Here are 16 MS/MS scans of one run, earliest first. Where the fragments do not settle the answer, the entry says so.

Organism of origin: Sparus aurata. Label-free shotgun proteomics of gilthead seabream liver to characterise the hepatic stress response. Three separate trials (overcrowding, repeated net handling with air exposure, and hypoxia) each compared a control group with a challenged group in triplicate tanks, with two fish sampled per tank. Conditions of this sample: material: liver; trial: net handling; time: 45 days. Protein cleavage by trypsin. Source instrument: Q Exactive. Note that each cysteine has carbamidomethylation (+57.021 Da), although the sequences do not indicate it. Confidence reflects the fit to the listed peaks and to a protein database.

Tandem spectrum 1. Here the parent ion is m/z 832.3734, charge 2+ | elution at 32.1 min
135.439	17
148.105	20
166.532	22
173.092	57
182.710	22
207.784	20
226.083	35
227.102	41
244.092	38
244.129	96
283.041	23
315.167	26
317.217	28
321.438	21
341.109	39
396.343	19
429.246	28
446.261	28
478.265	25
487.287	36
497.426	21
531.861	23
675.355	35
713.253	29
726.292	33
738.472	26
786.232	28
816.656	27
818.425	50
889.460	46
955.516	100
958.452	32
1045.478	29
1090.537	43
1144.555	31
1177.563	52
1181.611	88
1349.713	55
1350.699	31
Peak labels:
mz,ion
317.217,y3+ +AVK
446.261,y4+ +E
818.425,y8+
889.460,y9+ +A
1090.537,y11+ +SN
1177.563,y12+ +S
244.092,b2+ +EN
226.083,b2-H2O+
341.109,b3-H2O+
Proposed peptide: ENDQSSNADSAVEAVK
Estimated probability: 90%
Other possibilities: nothing close

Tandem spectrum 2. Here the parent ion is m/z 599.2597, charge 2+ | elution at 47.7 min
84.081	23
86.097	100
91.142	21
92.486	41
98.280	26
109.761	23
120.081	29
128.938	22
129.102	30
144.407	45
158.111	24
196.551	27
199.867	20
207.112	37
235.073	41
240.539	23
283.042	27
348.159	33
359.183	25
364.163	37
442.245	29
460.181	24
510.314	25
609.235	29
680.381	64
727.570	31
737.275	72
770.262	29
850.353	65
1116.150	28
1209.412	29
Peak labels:
mz,ion
364.163,y3+ +GCK
737.275,y6+ +EED
850.353,y7+ +I
235.073,b2+ +M(ox)S
348.159,b3+ +L
129.102,y1-H2O+
84.081,imm. K-NH3
86.097,imm. L/I
Proposed peptide: M(ox)SLIEEDGCK
Estimated probability: 90%
Other possibilities: nothing close

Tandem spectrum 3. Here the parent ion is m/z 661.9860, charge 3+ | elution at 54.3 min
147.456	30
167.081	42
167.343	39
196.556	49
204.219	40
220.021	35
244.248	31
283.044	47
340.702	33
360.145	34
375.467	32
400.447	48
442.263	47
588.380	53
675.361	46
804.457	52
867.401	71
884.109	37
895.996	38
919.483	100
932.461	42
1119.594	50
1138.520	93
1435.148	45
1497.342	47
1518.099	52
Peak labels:
mz,ion
588.380,y5+
804.457,y7+ +TD
919.483,y8+ +D
1119.594,y10+ +TV
Proposed peptide: QMYDQAQTVDTDALRTK
Estimated probability: 90%
Other possibilities: nothing close

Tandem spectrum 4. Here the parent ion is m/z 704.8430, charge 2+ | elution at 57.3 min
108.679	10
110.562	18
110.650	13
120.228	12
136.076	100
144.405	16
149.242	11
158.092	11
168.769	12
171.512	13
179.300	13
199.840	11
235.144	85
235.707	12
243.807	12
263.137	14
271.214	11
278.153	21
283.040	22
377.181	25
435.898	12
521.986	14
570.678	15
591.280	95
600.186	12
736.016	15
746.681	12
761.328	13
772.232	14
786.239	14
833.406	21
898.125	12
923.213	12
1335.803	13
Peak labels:
mz,ion
278.153,y2+ +MK
591.280,y5+ +PTD
833.406,y7+ +EI
263.137,b2+ +YV
377.181,b3+ +N
235.144,a2+
136.076,imm. Y
Proposed peptide: YVNAQEIPTDMK
Estimated probability: 90%
Other possibilities: nothing close

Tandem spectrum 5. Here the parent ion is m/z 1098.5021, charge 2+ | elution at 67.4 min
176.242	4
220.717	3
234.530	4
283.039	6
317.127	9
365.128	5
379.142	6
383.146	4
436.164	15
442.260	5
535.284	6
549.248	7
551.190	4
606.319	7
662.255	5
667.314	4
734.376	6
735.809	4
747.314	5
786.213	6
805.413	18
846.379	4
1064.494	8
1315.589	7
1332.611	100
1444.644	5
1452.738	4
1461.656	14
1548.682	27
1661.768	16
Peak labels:
mz,ion
535.284,y5+
606.319,y6+ +A
734.376,y8+ +GA
805.413,y9+ +A
1064.494,y12+ +GSD
1332.611,y15+ +PGN
1461.656,y16+ +E
1548.682,y17+ +S
1661.768,y18+ +L
317.127,b3+ +VGC
1315.589,y15-NH3+
846.379,b8-H2O+
365.128,internal GCF
379.142,internal CFA
436.164,internal GCFA
Proposed peptide: VGCFALSEPGNGSDAGAASTTAR
Estimated probability: 90%
Other possibilities: nothing close

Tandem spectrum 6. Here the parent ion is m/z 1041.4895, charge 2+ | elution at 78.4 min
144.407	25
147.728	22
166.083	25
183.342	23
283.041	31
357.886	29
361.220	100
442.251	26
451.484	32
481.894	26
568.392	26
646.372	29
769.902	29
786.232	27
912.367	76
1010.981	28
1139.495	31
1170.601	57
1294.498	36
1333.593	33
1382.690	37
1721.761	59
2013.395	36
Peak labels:
mz,ion
361.220,y3+ +VSR
1170.601,y10+
1382.690,y12+ +PD
769.902,y13++ +R
912.367,b7+
1139.495,b9+ +NI
1721.761,b14+
Proposed peptide: YCGYRPDNIPQLEDVSR
Estimated probability: 90%
Other possibilities: nothing close

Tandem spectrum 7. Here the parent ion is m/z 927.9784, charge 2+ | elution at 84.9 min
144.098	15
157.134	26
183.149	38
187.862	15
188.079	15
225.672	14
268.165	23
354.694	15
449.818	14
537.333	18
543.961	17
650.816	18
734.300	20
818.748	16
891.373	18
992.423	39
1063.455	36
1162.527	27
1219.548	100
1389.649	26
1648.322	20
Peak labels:
mz,ion
891.373,y7+
992.423,y8+ +T
1063.455,y9+ +A
1162.527,y10+ +V
1219.548,y11+ +G
1389.649,y13+ +GI
157.134,a2+
268.165,internal PLG
Proposed peptide: ALAPLGIGVATGEQCQNR
Estimated probability: 90%
Other possibilities: nothing close

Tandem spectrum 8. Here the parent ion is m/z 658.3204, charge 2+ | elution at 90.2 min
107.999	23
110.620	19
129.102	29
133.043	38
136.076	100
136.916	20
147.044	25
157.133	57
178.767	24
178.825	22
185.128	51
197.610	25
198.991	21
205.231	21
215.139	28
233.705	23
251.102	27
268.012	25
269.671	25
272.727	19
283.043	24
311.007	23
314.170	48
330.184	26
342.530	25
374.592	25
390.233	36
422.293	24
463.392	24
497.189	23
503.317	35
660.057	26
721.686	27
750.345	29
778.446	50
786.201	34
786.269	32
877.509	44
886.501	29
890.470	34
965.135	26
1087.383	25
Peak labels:
mz,ion
390.233,y4+
503.317,y5+ +L
778.446,y7+ +FQ
877.509,y8+ +V
129.102,y1-H2O+
251.102,a2+
133.043,imm. C(cam)
136.076,imm. Y
Proposed peptide: YDCVFQLSGVK
Estimated probability: 90%
Other possibilities: nothing close

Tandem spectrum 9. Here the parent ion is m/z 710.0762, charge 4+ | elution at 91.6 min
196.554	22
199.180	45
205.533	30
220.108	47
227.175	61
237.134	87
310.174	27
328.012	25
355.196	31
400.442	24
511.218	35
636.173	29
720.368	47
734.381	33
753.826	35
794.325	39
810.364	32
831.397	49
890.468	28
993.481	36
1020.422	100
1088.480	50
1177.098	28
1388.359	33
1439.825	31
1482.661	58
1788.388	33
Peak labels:
mz,ion
794.325,y6+
1020.422,y8+ +PE
237.134,b2+ +VH
753.826,b13++
810.364,b14++ +L
Proposed peptide: VHPDVSDRYYGCGLVVPECLEGCR
Estimated probability: 60%
Other possibilities: something unlisted (40%)

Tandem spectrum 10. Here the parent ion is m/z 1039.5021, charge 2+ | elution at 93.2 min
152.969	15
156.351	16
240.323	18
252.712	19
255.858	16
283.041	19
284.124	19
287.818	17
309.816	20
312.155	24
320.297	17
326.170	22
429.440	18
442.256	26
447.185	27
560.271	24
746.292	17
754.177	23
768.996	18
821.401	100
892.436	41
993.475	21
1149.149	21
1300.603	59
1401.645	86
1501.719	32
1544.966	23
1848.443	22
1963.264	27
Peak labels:
mz,ion
821.401,y7+
892.436,y8+ +A
1300.603,y12+
1401.645,y13+ +T
312.155,b3-H2O+
560.271,b5-H2O+
284.124,internal PEG
Proposed peptide: LSEFTVTGSTYAPEGEVYK
Estimated probability: 60%
Other possibilities: something unlisted (40%)

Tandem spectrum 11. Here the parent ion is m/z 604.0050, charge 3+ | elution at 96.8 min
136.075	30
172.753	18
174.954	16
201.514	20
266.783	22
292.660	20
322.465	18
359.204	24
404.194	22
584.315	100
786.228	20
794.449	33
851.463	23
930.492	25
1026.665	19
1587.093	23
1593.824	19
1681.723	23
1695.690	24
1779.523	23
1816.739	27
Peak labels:
mz,ion
359.204,y3+ +PSR
584.315,y5+ +PQ
292.660,y5++
794.449,y7+ +PL
851.463,y8+ +G
136.075,imm. Y
Proposed peptide: IFHTIAYIGPLPQPSR
Estimated probability: 90%
Other possibilities: nothing close

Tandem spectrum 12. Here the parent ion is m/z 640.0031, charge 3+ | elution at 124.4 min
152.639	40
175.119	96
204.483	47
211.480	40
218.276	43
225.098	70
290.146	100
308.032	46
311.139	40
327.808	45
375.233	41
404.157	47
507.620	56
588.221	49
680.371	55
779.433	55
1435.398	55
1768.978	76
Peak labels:
mz,ion
175.119,y1+ +R
290.146,y2+ +D
225.098,b2+ +HS
680.371,b7+
779.433,b8+ +V
Proposed peptide: HSGLLTAVLANHWLDDR
Estimated probability: 90%
Other possibilities: nothing close

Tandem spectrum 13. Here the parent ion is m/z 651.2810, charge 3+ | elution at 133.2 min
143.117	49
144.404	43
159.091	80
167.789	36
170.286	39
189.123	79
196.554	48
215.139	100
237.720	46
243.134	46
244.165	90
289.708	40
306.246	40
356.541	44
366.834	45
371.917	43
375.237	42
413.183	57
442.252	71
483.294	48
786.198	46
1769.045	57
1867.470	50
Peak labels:
mz,ion
189.123,y2+ +GL
243.134,b2+ +EL
215.139,a2+
159.091,imm. W
Proposed peptide: ELLNWECCDHASTFGL
Estimated probability: 60%
Other possibilities: something unlisted (40%)

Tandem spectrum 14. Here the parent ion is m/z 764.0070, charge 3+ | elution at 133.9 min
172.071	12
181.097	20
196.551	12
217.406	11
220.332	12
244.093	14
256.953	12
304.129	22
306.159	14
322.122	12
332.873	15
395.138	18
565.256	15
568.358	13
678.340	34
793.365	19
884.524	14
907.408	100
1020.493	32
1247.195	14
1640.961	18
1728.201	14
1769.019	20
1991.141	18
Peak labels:
mz,ion
306.159,y2+ +MR
565.256,y4+ +MQ
678.340,y5+ +L
793.365,y6+ +D
907.408,y7+ +N
1020.493,y8+ +I
395.138,b3+ +YCA
244.093,internal DQ
Proposed peptide: YCAYNIGDQNAINDLMQMR
Estimated probability: 90%
Other possibilities: nothing close

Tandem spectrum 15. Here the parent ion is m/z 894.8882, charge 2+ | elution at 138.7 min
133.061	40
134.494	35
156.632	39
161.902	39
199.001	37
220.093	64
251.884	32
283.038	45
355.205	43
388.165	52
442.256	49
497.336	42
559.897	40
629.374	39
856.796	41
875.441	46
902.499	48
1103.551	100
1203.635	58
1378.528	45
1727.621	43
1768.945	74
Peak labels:
mz,ion
133.061,y1+ +N
220.093,y2+ +S
388.165,b3+ +VCQ
Proposed peptide: VCQYNNWISSVMSSN
Estimated probability: 60%
Other possibilities: something unlisted (40%)

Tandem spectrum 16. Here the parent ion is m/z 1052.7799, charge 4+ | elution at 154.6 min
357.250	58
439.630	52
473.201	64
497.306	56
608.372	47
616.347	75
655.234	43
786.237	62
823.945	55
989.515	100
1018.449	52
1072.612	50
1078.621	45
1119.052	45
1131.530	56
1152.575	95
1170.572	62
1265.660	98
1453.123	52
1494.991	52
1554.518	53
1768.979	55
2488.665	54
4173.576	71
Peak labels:
mz,ion
357.250,y3+ +LPK
616.347,y5+ +CV
989.515,y8+ +EML
1152.575,y9+ +Y
1265.660,y10+ +L
497.306,b5+
1170.572,b11+
473.201,internal PPYD
Proposed peptide: GLNLVGCDLVEVSPPYDTTGNTALTGANLLYEMLCVLPK
Estimated probability: 60%
Other possibilities: something unlisted (40%)